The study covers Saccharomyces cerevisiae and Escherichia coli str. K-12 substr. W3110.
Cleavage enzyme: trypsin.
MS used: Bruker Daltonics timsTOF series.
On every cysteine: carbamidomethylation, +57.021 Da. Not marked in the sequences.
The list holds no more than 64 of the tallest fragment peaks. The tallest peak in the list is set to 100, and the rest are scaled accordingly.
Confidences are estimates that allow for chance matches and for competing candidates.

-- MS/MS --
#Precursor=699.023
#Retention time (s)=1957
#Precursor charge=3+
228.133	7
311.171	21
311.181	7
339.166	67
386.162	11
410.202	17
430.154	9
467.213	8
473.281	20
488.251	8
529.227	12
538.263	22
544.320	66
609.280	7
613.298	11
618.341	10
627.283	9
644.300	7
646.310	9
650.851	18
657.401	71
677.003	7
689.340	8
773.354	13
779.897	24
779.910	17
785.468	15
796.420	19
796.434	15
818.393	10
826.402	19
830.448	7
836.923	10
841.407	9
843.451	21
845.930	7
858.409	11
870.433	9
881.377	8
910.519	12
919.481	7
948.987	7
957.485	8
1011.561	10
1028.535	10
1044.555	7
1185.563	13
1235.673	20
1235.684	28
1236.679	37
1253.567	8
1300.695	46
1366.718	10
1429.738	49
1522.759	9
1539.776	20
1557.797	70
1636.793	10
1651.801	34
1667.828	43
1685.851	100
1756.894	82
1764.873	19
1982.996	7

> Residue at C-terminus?
Arginine [R].

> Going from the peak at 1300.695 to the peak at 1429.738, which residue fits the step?
The spacing comes out at 129.043. That corresponds to glutamate (E), residue mass 129.043.

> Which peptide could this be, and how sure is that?
1. (-17.03)-QNLAQQERTEEQLANIAR (firm, 98%)

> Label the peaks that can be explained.
1685.851: y14; 1756.894: y15; 657.401: y6; 1557.797: y13; 339.166: b3; 544.320: y5; 1429.738: y12; 1300.695: y11; 1667.828: y14-H2O; 538.263: b5; 311.171: a3; 473.281: y4; 1539.776: y13-H2O; 650.851: y11^2+; 410.202: b4; 785.468: y7; 870.433: y15-NH3^2+; 228.133: int. NL

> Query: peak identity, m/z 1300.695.
The signal at m/z 1300.695 corresponds to y11, namely the last 11 residues (RTEEQLANIAR), charge 1+.

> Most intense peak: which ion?
The peak at m/z 1685.851 is assigned to y14, which represents the last 14 residues (QQERTEEQLANIAR), charge 1+.

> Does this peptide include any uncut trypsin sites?
Cleavage did not occur after R8; the total is 1.